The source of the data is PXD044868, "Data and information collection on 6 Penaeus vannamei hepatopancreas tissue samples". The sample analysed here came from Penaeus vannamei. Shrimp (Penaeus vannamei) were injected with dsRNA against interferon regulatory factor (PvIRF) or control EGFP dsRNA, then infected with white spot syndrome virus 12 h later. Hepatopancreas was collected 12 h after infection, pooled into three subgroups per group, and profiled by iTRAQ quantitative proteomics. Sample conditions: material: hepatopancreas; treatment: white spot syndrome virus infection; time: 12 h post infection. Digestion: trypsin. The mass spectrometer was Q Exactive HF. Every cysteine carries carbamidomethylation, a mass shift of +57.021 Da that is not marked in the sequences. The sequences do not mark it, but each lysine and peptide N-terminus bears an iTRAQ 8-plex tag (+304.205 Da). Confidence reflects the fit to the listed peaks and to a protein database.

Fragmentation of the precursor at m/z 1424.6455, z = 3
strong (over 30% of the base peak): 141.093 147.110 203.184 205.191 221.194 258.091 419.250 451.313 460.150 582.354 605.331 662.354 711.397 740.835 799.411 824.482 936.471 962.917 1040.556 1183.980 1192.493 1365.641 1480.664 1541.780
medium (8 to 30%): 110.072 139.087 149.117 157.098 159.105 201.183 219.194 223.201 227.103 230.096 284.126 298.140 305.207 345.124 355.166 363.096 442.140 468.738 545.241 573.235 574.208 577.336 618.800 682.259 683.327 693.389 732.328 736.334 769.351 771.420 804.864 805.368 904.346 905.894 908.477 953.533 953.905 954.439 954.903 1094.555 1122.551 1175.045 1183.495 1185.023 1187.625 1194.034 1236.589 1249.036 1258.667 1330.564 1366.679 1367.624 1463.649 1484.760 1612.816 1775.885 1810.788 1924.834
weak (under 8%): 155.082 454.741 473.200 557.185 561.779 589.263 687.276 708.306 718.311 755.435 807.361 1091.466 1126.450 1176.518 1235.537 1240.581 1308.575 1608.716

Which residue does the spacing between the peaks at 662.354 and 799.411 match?
Peak-to-peak difference 137.057; matches histidine (H), residue mass 137.059.

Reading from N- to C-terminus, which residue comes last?
K, lysine.

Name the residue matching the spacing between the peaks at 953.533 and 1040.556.
Here the gap is 87.023, a match for serine (S) with its residue mass of 87.032.

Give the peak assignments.
ion	m/z
y1 +K	451.313
y2 +M	582.354
y3 +E	711.397
y4 +I	824.482
y5 +E	953.533
y6 +S	1040.556
y7 +F	1187.625
y8 +A	1258.667
y10 +PE	1484.760
y11 +G	1541.780
y12 +A	1612.816
y13 +Y	1775.885
b1 +N	419.250
b2 +W	605.331
b3 +G	662.354
b4 +H	799.411
b5 +H	936.471
b5²⁺	468.738
b6 +W	1122.551
b6²⁺	561.779
b7 +N	1236.589
b7²⁺	618.800
b8 +E	1365.641
b8²⁺	683.327
b9 +N(+0.98)	1480.664
b9²⁺	740.835
b10²⁺ +G	769.351
b11 +A	1608.716
b11²⁺	804.864
b13 +SD	1810.788
b13²⁺	905.894
b14 +N	1924.834
b14²⁺	962.917
b16²⁺ +PC	1091.466
b18²⁺ +SD	1192.493
b19²⁺ +I	1249.036
b20²⁺ +Y	1330.564
y3-H2O	693.389
b9-NH3	1463.649
b9-NH3²⁺	732.328
b14-H2O²⁺	953.905
b17-NH3²⁺	1126.450
b18-H2O²⁺	1183.495
b18-NH3²⁺	1183.980
a2	577.336
a4	771.420
a5	908.477
a6	1094.555
int GP	155.082
int PE	227.103
int PC-CO	230.096
int PC	258.091
int GPE	284.126
int PEA	298.140
int PCS	345.124
int CSD	363.096
int PCSD	460.150
int PCSDI	573.235
H immonium	110.072
b11²⁺+i	805.368

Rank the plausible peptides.
NWGHHWNEN(+0.98)GASDNPCSDIYAGPEAFSEIEMK
ID confidence: 99%

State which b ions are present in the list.
b1, b2, b3, b4, b5, b6, b7, b8, b9, b10, b11, b13, b14, b16, b18, b19 and b20.

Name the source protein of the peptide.
Carboxypeptidase B (Q20AS8), residues 131 to 162; number of other genes with the same peptide: 1.

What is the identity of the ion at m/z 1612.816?
The peak at m/z 1612.816 comes from y12, that is, the last 12 residues (AGPEAFSEIEMK), charge 1+.